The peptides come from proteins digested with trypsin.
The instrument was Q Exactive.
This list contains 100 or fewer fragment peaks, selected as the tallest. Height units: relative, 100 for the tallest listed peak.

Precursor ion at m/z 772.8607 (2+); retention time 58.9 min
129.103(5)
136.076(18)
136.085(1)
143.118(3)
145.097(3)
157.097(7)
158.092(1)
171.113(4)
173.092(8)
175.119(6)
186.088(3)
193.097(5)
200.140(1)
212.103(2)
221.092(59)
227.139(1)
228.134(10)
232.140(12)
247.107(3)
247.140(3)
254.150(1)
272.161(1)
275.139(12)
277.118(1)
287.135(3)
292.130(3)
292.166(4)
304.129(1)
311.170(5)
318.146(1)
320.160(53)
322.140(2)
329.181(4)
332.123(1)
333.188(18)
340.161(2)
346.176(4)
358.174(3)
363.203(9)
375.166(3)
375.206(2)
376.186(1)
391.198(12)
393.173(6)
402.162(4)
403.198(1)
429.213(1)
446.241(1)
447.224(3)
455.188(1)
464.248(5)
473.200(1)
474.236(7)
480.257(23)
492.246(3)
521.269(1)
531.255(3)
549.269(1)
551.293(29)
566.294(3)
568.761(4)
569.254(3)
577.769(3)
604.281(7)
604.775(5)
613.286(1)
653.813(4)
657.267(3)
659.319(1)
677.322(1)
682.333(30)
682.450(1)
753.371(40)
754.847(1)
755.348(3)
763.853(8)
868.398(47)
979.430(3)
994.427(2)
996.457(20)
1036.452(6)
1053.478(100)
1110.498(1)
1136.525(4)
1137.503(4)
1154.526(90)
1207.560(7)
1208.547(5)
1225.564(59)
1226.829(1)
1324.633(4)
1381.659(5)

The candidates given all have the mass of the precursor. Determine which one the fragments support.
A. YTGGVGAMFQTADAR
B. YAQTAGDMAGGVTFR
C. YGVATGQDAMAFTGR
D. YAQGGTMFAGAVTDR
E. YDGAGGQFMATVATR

C, sequence YGVATGQDAMAFTGR. Matched b and y ion counts: 3 for A, 2 for B, 23 for C, 4 for D and 3 for E.

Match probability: 99%
Interpreted peaks: 129.103 = int(GV-CO) | 136.076 = immonium Y | 143.118 = int(VA-CO) | 145.097 = int(AT-CO) | 157.097 = int(GV) | 158.092 = y1-NH3 | 171.113 = int(VA) | 173.092 = int(AT) | 175.119 = y1 | 186.088 = int(GQ) | 193.097 = a2 | 221.092 = b2 | 228.134 = int(GVA) | 232.140 = y2 | 254.150 = int(VAT-H2O) | 272.161 = int(VAT) | 287.135 = int(TGQ) | 292.166 = a3 | 320.160 = b3 | 329.181 = int(GVAT) | 333.188 = y3 | 358.174 = int(ATGQ) | 363.203 = a4 | 391.198 = b4 | 402.162 = int(TGQD) | 464.248 = a5 | 474.236 = b5-H2O | 480.257 = y4 | 492.246 = b5 | 521.269 = a6 | 531.255 = b6-H2O | 549.269 = b6 | 551.293 = y5 | 568.761 = y11-H2O++ | 569.254 = y11-NH3++ | 577.769 = y11++ | 604.281 = y12-H2O++ | 604.775 = y12-NH3++ | 613.286 = y12++ | 653.813 = y13-H2O++ | 659.319 = b7-H2O | 677.322 = b7 | 682.333 = y6 | 753.371 = y7 | 763.853 = p-H2O++ | 868.398 = y8 | 979.430 = y9-NH3 | 994.427 = b10 | 996.457 = y9 | 1036.452 = y10-NH3 | 1053.478 = y10 | 1136.525 = y11-H2O | 1137.503 = y11-NH3 | 1154.526 = y11 | 1207.560 = y12-H2O | 1208.547 = y12-NH3 | 1225.564 = y12 | 1324.633 = y13 | 1381.659 = y14